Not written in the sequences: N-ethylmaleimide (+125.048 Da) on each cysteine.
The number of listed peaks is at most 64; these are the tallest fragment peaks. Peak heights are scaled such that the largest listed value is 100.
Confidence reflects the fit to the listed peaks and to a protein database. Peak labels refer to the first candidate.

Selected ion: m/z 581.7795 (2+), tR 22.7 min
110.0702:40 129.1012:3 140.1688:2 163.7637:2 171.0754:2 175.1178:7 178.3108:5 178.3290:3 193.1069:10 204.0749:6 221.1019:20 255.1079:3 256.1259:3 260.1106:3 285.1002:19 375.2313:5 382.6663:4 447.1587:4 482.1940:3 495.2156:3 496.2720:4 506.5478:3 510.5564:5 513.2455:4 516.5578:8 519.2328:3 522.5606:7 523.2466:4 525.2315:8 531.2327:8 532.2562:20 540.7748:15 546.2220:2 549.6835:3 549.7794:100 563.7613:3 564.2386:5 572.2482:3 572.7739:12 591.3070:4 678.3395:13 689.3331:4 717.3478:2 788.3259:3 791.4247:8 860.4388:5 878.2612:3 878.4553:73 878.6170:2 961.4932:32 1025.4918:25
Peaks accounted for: {"549.7794": "parent-CH4SO 2+", "878.4553": "y8", "110.0702": "imm. H", "961.4932": "y9-CH4SO", "1025.4918": "y9", "221.1019": "b2-CH4SO", "285.1002": "b2", "678.3395": "y6", "572.7739": "parent-H2O 2+", "791.4247": "y7", "175.1178": "y1", "860.4388": "y8-H2O", "375.2313": "y3", "591.3070": "y5", "513.2455": "y9 2+", "788.3259": "b7", "572.2482": "b5"}
Peptide: HM(ox)SLSSESLR
ID confidence: 99%
Other candidates: none
Modifications: oxidation on M2 | Calculated monoisotopic mass: 1161.5448 Da | Error: -0.3 ppm | Share of listed intensity explained: 69% | Bond coverage: 7 of 9 | Residues whose order the peaks leave open: S6-E7, S8-L9

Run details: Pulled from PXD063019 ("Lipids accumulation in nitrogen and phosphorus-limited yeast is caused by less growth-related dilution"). Species in the dataset: Yarrowia lipolytica and Rhodotorula toruloides. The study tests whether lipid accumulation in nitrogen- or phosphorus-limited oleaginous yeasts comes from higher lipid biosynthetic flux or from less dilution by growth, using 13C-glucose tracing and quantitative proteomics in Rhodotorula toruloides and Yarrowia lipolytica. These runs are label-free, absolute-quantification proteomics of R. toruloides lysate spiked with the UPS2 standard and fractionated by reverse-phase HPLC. Experimental condition: strain: IFO0880; material: cells; method: label-free data-dependent acquisition, Orbitrap Fusion Lumos. Digestion protease: trypsin. Fragmentation | HCD.